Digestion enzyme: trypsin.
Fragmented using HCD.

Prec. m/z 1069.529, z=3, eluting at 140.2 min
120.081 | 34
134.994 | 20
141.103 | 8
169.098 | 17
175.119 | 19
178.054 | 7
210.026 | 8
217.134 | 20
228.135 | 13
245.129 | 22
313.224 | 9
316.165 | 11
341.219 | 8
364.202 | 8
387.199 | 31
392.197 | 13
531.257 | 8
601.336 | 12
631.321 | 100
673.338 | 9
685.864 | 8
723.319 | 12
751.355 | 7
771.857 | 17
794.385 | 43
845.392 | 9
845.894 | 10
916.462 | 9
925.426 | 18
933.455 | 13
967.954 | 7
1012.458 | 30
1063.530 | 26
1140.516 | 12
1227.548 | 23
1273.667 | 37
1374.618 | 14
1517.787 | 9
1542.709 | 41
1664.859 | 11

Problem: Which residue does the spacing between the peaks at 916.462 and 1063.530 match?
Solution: Gap 147.068: phenylalanine (F), residue mass 147.068.

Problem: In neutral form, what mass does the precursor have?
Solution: Take the m/z, subtract 1.00728, multiply what remains by 3, and you get 3205.565 Da.

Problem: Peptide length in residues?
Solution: The peptide is 28 residues long.

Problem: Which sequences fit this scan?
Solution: VGALPYPSMFPLPFFPAFSQSMYPFPDR
Probability correct: 0.99

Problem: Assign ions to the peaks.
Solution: {"y1": 175.119, "y3": 387.199, "y5": 631.321, "y5++": 316.165, "y6": 794.385, "y7": 925.426, "y8": 1012.458, "y9": 1140.516, "y10": 1227.548, "y11": 1374.618, "y13": 1542.709, "y13++": 771.857, "y14++": 845.392, "b3": 228.135, "b4": 341.219, "b6": 601.336, "b9": 916.462, "b10": 1063.530, "b12": 1273.667, "b14": 1517.787, "b15": 1664.859, "a4": 313.224, "int. PA-CO": 141.103, "int. PA": 169.098, "int. FP-CO": 217.134, "int. FP": 245.129, "int. PFF": 392.197, "int. PAFSQ": 531.257, "int. PSMFPL": 673.338, "int. PYPSMF": 723.319, "immonium F": 120.081, "y14++ iso1": 845.894}

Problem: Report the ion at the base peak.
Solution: The signal at m/z 631.321 is annotated y5: the last 5 residues (PFPDR), charge 1+.

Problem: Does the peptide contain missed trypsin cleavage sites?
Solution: There are none.

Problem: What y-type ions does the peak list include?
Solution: y1, y3, y5, y6, y7, y8, y9, y10, y11, y13 and y14.

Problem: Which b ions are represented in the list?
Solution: b3, b4, b6, b9, b10, b12, b14 and b15.